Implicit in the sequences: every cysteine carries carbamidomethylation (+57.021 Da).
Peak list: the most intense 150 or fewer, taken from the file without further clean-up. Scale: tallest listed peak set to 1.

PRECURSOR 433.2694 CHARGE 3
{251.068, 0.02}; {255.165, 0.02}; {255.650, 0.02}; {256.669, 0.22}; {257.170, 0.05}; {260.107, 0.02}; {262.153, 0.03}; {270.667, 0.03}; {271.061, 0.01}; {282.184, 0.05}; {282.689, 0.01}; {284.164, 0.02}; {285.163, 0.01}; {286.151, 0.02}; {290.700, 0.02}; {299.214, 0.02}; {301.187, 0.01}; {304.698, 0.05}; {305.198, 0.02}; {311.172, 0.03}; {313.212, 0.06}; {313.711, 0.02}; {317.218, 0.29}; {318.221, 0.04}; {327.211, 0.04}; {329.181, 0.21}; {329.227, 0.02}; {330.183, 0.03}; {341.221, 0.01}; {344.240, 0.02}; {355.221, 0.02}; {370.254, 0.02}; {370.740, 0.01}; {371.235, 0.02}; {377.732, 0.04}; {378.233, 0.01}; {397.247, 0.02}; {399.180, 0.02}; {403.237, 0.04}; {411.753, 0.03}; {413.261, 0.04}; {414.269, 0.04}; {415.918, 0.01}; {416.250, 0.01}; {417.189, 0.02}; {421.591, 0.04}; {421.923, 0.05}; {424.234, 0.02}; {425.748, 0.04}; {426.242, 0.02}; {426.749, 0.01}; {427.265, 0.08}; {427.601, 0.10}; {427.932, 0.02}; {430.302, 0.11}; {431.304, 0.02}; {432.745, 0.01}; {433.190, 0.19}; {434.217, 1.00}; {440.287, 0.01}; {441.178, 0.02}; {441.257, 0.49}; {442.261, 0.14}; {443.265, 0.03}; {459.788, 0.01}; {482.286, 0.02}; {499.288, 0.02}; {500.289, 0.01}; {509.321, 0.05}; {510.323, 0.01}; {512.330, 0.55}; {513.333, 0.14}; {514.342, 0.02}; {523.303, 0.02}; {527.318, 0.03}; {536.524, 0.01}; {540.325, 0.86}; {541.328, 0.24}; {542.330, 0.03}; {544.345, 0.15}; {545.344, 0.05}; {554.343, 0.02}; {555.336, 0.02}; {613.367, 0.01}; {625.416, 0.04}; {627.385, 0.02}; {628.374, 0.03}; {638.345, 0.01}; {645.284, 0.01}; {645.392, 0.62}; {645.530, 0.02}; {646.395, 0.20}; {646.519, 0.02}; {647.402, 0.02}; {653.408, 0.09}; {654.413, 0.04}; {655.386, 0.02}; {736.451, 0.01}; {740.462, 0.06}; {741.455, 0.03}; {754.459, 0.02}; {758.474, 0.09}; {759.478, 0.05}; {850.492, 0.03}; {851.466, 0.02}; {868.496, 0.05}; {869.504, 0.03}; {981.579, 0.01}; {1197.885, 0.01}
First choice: GRLNVLTNILGK
Confidence: 0.99
Mods: none
Matched intensity: 68%
Cleavages seen: 7 of 11
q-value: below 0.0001
Neutral mass: 1296.786 Da
Ion assignments:
317.218: y3
430.302: y4
544.345: y5
645.392: y6
758.474: y7
327.211: b3
441.257: b4
540.325: b5
270.667: b5^2+
653.408: b6
754.459: b7
377.732: b7^2+
868.496: b8
981.579: b9
527.318: y5-NH3
627.385: y6-H2O
740.462: y7-H2O
741.455: y7-NH3
370.740: y7-H2O^2+
424.234: b4-NH3
523.303: b5-NH3
262.153: b5-NH3^2+
736.451: b7-H2O
850.492: b8-H2O
851.466: b8-NH3
425.748: b8-H2O^2+
426.242: b8-NH3^2+
482.286: b9-H2O^2+
413.261: a4
512.330: a5
625.416: a6
427.265: prec-H2O^3+
311.172: LTN-H2O internal
329.181: LTN internal
341.221: NIL internal
440.287: LNVL internal
318.221: y3 isotope
330.183: LTN internal isotope
378.233: b7^2+ isotope
426.749: b8-NH3^2+ isotope
427.601: prec-H2O^3+ isotope
427.932: prec-H2O^3+ 2nd isotope
431.304: y4 isotope
442.261: b4 isotope
443.265: b4 2nd isotope
513.333: a5 isotope
541.328: b5 isotope
542.330: b5 2nd isotope
545.344: y5 isotope
646.395: y6 isotope
647.402: y6 2nd isotope
654.413: b6 isotope
759.478: y7 isotope
869.504: b8 isotope

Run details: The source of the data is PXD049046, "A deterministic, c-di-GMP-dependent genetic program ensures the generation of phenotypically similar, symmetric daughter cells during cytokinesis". The sample derives from Myxococcus xanthus. Experimental condition: material: cells; treatment: biotin 100 µM and cephalexin 35 µg/ml; time: 4 h; medium: 1% CTT liquid medium; extract: streptavidin enrichment of biotinylated proteins, on-bead tryptic digest. The digesting enzyme was trypsin. MS/MS on Orbitrap Exploris 480, fragmentation by HCD.